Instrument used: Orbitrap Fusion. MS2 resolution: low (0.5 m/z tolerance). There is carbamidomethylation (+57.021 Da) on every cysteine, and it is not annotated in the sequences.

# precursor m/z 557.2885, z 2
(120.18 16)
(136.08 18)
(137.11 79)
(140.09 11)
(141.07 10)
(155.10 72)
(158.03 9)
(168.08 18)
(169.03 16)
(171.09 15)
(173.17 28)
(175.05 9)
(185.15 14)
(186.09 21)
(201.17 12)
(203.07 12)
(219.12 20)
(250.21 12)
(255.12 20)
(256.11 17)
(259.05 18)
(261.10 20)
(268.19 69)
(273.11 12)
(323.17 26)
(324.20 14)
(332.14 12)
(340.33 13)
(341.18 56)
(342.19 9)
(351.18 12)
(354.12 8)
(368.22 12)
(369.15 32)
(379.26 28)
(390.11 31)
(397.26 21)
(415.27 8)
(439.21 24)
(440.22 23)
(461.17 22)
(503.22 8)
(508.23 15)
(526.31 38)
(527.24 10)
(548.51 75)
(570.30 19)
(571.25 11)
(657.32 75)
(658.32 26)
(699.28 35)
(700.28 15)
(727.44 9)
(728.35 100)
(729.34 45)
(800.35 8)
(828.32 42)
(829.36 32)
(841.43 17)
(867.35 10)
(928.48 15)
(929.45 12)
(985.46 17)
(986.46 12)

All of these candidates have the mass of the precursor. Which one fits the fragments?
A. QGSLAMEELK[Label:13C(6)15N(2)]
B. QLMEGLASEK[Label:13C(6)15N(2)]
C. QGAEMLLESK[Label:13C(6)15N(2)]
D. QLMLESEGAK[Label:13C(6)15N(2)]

Best fit: A

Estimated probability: 0.99
Fragment assignments: y1-H2O = 137.11; y1 = 155.10; a2 = 158.03; b2-H2O = 168.08; b2 = 186.09; y2-H2O = 250.21; b3-H2O = 255.12; y2 = 268.19; b3 = 273.11; b4-H2O = 368.22; b4-NH3 = 369.15; y3-H2O = 379.26; y3 = 397.26; b5-H2O = 439.21; y4-H2O = 508.23; y4 = 526.31; y4 13C = 527.24; p-H2O²⁺ = 548.51; b6-H2O = 570.30; y5 = 657.32; y5 13C = 658.32; b7-H2O = 699.28; y6 = 728.35; y6 13C = 729.34; b8-H2O = 828.32; y7 = 841.43; y8 = 928.48; y9 = 985.46; y9 13C = 986.46